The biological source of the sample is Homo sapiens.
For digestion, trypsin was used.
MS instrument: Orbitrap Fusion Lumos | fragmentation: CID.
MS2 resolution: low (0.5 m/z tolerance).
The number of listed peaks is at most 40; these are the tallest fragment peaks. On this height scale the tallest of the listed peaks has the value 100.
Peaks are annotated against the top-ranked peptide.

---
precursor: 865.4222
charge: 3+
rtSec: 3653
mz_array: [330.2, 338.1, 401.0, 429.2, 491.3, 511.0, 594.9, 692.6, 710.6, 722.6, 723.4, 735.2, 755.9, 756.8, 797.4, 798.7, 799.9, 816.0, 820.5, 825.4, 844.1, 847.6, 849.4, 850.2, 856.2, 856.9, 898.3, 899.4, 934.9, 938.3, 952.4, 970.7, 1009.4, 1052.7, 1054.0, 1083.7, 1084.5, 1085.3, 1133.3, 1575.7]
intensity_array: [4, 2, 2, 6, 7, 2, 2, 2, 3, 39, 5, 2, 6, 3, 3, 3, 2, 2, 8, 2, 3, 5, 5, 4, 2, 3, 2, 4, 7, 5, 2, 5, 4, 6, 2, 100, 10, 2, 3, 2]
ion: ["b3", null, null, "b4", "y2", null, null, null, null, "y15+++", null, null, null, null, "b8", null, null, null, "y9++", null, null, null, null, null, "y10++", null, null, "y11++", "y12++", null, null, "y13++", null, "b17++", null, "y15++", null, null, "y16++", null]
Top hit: [Acetyl]-SAEVPEAASAEEQK[TMT6plex]EM[Oxidation]EDK[TMT6plex]
Est. probability: 99%
Mods: acetylation on the N-terminus, a TMT 6/10/11-plex tag on K14, oxidation on M16 and a TMT 6/10/11-plex tag on K19; Molecular formula: C102[13C]8H178N24[15N]2O43S; Error: -0.9 ppm; Species: Homo sapiens